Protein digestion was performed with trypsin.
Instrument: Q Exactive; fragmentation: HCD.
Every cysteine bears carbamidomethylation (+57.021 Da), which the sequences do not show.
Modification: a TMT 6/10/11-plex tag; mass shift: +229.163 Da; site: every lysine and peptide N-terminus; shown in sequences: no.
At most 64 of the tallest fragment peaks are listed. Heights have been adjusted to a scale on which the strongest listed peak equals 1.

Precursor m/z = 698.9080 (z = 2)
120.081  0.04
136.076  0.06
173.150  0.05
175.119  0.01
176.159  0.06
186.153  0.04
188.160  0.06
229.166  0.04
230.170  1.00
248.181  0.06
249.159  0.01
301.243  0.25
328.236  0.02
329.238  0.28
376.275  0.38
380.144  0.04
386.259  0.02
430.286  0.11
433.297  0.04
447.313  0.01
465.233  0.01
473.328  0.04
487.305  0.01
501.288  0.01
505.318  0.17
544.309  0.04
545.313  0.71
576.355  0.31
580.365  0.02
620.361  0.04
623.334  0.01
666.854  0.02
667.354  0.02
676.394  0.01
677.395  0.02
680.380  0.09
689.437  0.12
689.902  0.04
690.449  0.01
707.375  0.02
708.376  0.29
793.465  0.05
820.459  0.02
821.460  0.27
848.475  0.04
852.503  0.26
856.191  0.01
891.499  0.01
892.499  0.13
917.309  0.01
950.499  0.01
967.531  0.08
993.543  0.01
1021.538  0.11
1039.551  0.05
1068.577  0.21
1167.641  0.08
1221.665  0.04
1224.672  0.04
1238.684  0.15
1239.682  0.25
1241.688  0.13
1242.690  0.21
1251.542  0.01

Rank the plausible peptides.
VTDYIAEK, almost certain

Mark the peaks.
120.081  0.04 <?>
136.076  0.06 <imm(Y)>
173.150  0.05 <?>
175.119  0.01 <?>
176.159  0.06 <?>
186.153  0.04 <?>
188.160  0.06 <?>
229.166  0.04 <?>
230.170  1.00 <cleaved tag>
248.181  0.06 <?>
249.159  0.01 <?>
301.243  0.25 <a1>
328.236  0.02 <?>
329.238  0.28 <b1>
376.275  0.38 <y1>
380.144  0.04 <int. TDY>
386.259  0.02 <?>
430.286  0.11 <b2>
433.297  0.04 <?>
447.313  0.01 <?>
465.233  0.01 <?>
473.328  0.04 <?>
487.305  0.01 <y2-H2O>
501.288  0.01 <?>
505.318  0.17 <y2>
544.309  0.04 <?>
545.313  0.71 <b3>
576.355  0.31 <y3>
580.365  0.02 <?>
620.361  0.04 <?>
623.334  0.01 <?>
666.854  0.02 <?>
667.354  0.02 <?>
676.394  0.01 <?>
677.395  0.02 <?>
680.380  0.09 <a4>
689.437  0.12 <y4>
689.902  0.04 <precursor-H2O^2>
690.449  0.01 <?>
707.375  0.02 <?>
708.376  0.29 <b4>
793.465  0.05 <a5>
820.459  0.02 <?>
821.460  0.27 <b5>
848.475  0.04 <?>
852.503  0.26 <y5>
856.191  0.01 <?>
891.499  0.01 <?>
892.499  0.13 <b6>
917.309  0.01 <?>
950.499  0.01 <y6-NH3>
967.531  0.08 <y6>
993.543  0.01 <a7>
1021.538  0.11 <b7>
1039.551  0.05 <?>
1068.577  0.21 <y7>
1167.641  0.08 <?>
1221.665  0.04 <?>
1224.672  0.04 <?>
1238.684  0.15 <?>
1239.682  0.25 <?>
1241.688  0.13 <?>
1242.690  0.21 <?>
1251.542  0.01 <?>